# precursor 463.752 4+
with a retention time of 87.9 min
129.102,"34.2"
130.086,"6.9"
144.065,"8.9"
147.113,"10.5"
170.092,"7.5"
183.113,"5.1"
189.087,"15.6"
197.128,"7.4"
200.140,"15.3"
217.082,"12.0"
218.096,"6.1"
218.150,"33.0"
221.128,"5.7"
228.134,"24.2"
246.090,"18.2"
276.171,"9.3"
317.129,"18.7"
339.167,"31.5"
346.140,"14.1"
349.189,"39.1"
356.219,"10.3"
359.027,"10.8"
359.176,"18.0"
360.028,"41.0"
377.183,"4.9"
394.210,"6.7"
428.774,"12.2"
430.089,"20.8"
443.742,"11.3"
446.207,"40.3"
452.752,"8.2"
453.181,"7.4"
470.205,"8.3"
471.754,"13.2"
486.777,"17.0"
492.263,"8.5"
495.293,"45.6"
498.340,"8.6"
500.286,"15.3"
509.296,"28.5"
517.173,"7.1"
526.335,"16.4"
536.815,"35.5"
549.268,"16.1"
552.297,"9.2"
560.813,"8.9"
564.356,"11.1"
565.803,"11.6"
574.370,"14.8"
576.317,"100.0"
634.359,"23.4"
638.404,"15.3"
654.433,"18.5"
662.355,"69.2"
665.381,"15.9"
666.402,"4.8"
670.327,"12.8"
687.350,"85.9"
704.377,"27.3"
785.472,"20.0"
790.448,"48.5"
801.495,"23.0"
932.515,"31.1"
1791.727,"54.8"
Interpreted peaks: y1 +K = 147.113 | y2 +A = 218.150 | y3 +M = 349.189 | y5 +LN = 576.317 | y6 +Q = 704.377 | b2 +DT = 217.082 | b5 +FKG = 549.268 | b6 +L = 662.355 | b7 +K = 790.448 | b8^2 +N = 452.752 | b9^2 +L = 509.296 | y1-H2O = 129.102 | y1-NH3 = 130.086 | y2-H2O = 200.140 | y4-NH3 = 446.207 | y6-NH3 = 687.350 | b3-H2O = 346.140 | b8-H2O^2 = 443.742 | b9-H2O^2 = 500.286 | b10-H2O^2 = 565.803 | a2 = 189.087 | a6 = 634.359 | NM-CO internal = 218.096 | NL internal = 228.134 | NM internal = 246.090 | FK internal = 276.171 | NMA internal = 317.129 | NLM internal = 359.176
Assignment: DTFKGLKNLMQLNMAK
Posterior probability: 0.99
PTMs: none
Matched intensity: 57%
Cleavages seen: 11 of 15
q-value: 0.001
Protein match: Keratocan (Kera, O35367)
Protein's organism: Mus musculus
Stretches of unproven order: D1-T2, F3-G5, L12-N13

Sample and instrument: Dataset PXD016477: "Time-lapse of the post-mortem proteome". The sample analysed here came from Mus musculus. Sample details: strain: CBB6F1; material: mandible (dentary); genotype: wild type; treatment: post-mortem at 21 °C; time: 24 h post-mortem. The peptides come from proteins digested with trypsin. Acquisition was done on Q Exactive.